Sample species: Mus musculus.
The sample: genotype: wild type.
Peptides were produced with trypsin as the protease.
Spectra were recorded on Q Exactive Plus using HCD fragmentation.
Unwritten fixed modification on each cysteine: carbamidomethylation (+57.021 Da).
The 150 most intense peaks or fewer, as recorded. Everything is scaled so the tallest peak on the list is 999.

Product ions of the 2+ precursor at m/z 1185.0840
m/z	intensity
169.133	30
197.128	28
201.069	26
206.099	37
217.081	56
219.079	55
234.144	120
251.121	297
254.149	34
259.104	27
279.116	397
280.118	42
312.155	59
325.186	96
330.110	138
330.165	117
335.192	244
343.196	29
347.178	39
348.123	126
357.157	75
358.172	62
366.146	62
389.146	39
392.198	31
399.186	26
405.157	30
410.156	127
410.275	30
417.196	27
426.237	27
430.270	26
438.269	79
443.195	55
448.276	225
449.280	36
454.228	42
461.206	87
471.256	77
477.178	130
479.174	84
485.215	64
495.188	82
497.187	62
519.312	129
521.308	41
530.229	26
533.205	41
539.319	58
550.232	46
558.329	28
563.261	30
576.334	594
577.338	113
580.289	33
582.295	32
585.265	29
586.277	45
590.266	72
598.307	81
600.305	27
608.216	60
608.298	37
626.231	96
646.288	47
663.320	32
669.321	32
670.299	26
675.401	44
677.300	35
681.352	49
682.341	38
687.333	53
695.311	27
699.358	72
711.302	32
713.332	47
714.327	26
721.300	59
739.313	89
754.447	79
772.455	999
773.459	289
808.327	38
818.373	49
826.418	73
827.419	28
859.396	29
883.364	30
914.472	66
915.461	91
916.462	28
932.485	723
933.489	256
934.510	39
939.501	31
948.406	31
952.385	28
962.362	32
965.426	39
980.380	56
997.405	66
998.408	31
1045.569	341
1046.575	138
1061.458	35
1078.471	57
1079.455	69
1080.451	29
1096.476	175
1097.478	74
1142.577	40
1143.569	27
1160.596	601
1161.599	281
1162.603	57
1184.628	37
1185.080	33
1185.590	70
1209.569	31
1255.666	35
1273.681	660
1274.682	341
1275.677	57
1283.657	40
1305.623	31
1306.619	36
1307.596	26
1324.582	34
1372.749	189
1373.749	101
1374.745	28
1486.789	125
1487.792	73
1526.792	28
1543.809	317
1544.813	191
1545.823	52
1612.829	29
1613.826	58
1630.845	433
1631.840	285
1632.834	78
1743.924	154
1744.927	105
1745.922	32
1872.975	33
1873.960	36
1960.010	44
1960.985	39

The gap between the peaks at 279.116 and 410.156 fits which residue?
gap=131.040; residue=methionine (M); residue mass=131.040

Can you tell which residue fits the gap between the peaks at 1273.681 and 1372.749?
gap=99.068; residue=valine (V); residue mass=99.068

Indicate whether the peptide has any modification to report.
The answer is no.

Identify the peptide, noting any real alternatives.
MFMSELSGNVIDICPVGALTSK - near certain

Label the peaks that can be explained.
234.14	y2
335.19	y3
448.28	y4
519.31	y5
576.33	y6
675.40	y7
772.46	y8
932.49	y9
1045.57	y10
1160.60	y11
1273.68	y12
1372.75	y13
1486.79	y14
1543.81	y15
1630.85	y16
1743.92	y17
1872.98	y18
1960.01	y19
279.12	b2
410.16	b3
497.19	b4
626.23	b5
739.31	b6
883.36	b8
997.41	b9
1096.48	b10
1209.57	b11
1324.58	b12
558.33	y6-18
754.45	y8-18
914.47	y9-18
915.46	y9-17
1142.58	y11-18
1255.67	y12-18
1526.79	y15-17
1612.83	y16-18
1613.83	y16-17
479.17	b4-18
608.22	b5-18
721.30	b6-18
808.33	b7-18
980.38	b9-17
1078.47	b10-18
1079.46	b10-17
251.12	a2
1185.08	precursor(2+)
169.13	int PV-28
197.13	int PV
201.07	int MS-18
217.08	int SE
219.08	int MS
254.15	int PVG
259.10	int SGN
312.16	int SEL-18
325.19	int PVGA
330.11	int MSE-18
330.17	int SEL
343.20	int GALT
348.12	int MSE
357.16	int CPV
358.17	int SGNV
366.15	int FMS
389.15	int DIC
417.20	int SELS
438.27	int PVGAL
461.21	int MSEL
495.19	int FMSE
539.32	int PVGALT
280.12	b2 iso1
449.28	y4 iso1
577.34	y6 iso1
773.46	y8 iso1
916.46	y9-17 iso1
933.49	y9 iso1
998.41	b9 iso1
1046.58	y10 iso1
1080.45	b10-17 iso1
1097.48	b10 iso1
1161.60	y11 iso1
1162.60	y11 iso2
1185.59	precursor(2+) iso1
1274.68	y12 iso1
1275.68	y12 iso2
1373.75	y13 iso1
1374.75	y13 iso2
1487.79	y14 iso1
1544.81	y15 iso1
1545.82	y15 iso2
1631.84	y16 iso1
1632.83	y16 iso2
1744.93	y17 iso1
1745.92	y17 iso2

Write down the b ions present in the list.
b2, b3, b4, b5, b6, b8, b9, b10, b11 and b12.